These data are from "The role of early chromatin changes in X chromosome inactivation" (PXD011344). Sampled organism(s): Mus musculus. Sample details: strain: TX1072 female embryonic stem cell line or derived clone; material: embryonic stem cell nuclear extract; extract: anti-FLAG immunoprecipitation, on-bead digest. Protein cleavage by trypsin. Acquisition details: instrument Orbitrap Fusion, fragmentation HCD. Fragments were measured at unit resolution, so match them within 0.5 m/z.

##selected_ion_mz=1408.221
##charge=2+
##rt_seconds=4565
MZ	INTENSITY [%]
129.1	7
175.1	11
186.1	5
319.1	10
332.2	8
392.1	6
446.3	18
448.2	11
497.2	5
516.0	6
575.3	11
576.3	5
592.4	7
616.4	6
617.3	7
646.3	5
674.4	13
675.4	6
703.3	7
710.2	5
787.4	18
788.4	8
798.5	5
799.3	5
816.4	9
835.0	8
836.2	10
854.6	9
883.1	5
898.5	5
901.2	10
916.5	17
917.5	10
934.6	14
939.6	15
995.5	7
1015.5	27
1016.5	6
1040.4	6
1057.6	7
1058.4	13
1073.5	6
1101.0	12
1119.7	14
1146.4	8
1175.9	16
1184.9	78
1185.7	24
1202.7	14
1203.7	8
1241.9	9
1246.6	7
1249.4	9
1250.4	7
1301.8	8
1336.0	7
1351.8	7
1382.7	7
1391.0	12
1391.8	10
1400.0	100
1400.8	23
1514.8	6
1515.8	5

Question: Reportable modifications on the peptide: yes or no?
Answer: Negative.

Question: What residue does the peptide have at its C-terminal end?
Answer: Lysine, written K.

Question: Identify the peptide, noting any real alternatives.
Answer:
1. NGFEPASLKEEVGEEAIVELVENGKK: firm, 99%

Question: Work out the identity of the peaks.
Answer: 332.2 y3 | 446.3 y4 | 575.3 y5 | 674.4 y6 | 787.4 y7 | 916.5 y8 | 1015.5 y9 | 1514.8 y14 | 1057.6 y19 2+ | 1184.9 y22 2+ | 1249.4 y23 2+ | 319.1 b3 | 448.2 b4 | 616.4 b6 | 703.3 b7 | 816.4 b8 | 1073.5 b10 | 1202.7 b11 | 1301.8 b12 | 129.1 y1-H2O | 898.5 y8-H2O | 799.3 b8-NH3 | 1400.0 precursor-NH3 2+ | 576.3 y5 iso1 | 917.5 y8 iso1 | 1016.5 y9 iso1 | 1203.7 b11 iso1 | 1515.8 y14 iso1

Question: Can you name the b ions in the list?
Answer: b3, b4, b6, b7, b8, b10, b11 and b12.